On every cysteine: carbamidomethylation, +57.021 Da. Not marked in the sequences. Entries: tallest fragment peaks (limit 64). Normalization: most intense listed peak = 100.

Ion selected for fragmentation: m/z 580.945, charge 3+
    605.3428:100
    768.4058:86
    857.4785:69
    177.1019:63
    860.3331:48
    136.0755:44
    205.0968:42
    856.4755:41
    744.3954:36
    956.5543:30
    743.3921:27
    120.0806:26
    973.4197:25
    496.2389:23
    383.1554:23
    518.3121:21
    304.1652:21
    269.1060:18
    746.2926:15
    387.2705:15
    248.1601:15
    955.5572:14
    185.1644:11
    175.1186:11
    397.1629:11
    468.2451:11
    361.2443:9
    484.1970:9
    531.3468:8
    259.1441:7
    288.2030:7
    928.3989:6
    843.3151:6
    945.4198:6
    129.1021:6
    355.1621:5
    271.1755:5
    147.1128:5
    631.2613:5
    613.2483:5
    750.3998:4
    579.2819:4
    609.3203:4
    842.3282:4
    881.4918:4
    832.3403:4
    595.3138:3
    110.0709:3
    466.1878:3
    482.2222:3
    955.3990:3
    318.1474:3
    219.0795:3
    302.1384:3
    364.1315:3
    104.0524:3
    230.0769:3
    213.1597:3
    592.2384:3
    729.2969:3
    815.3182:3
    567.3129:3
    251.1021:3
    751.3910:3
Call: MHQSFDNLYSMVLR, probability 99%
Share of listed intensity explained: 51%
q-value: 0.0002
Observed mass: 1739.813 Da
Residues the ladder does not order: M1-H2
Fragment assignments:
605.3428  y5
768.4058  y6
860.3331  b7
136.0755  immonium Y
120.0806  immonium F
973.4197  b8
518.3121  y4
269.1060  b2
746.2926  b6
387.2705  y3
185.1644  int(VL-CO)
175.1186  y1
397.1629  b3
484.1970  b4
288.2030  y2
843.3151  b7-NH3
945.4198  a8
271.1755  y2-NH3
631.2613  b5
613.2483  b5-H2O
750.3998  y6-H2O
842.3282  b7-H2O
881.4918  y7
832.3403  a7
110.0709  immonium H
466.1878  b4-H2O
955.3990  b8-H2O
318.1474  int(SMV)
219.0795  int(SM)
104.0524  immonium M
230.0769  int(DN)
213.1597  int(VL)
251.1021  int(YS)

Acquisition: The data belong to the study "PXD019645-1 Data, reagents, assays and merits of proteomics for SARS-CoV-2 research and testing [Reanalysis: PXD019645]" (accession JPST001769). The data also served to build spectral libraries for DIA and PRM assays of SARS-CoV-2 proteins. Protein digestion was performed with trypsin. Mass spectrometer used: Orbitrap Fusion Lumos.